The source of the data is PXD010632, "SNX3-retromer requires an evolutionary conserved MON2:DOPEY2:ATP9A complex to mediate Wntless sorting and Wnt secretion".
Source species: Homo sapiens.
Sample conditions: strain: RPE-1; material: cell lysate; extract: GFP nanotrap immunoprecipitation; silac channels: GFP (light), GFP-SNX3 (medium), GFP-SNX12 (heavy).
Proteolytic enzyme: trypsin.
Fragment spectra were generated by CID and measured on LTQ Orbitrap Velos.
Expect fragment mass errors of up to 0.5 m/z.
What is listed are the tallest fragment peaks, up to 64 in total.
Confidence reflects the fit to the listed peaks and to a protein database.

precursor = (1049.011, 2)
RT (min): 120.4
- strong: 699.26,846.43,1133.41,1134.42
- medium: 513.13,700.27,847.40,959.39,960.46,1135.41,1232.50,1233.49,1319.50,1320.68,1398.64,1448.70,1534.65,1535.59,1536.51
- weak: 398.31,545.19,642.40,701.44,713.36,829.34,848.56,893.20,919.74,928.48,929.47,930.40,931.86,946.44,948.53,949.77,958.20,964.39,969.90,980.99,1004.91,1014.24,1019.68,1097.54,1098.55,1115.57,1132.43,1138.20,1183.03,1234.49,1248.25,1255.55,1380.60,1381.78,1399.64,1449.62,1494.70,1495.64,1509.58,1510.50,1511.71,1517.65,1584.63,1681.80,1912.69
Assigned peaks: y4 (513.13), y5 (642.40), y6 (699.26), y7 (846.43), y8 (959.39), y10 (1133.41), y11 (1232.50), y12 (1319.50), y14 (1534.65), b9 (964.39), b13 (1398.64), b15 (1584.63), b18 (1912.69), y7-NH3 (829.34), y10-H2O (1115.57), y14-NH3 (1517.65), b5-H2O (545.19), b9-H2O (946.44), b12-H2O (1233.49), b13-H2O (1380.60), y6 13C (700.27), y8 13C (960.46), y10 13C (1134.42), y12 13C (1320.68), b13-H2O 13C (1381.78), b13 13C (1399.64), y14 13C (1535.59)
Best hit: TVNTFSQSVSSLFGEDNVR(+10) (0.99)
Mods: a heavy SILAC label on R19; Elemental formula: C83[13C]6H139N21[15N]4O33; Share of listed intensity explained: 67%; Bonds covered: 10 of 18; Protein match: BRI3-binding protein (BRI3BP, Q8WY22); Location: 49-67; Order not shown by the fragments: T1-F5, S6-Q7, D16-V18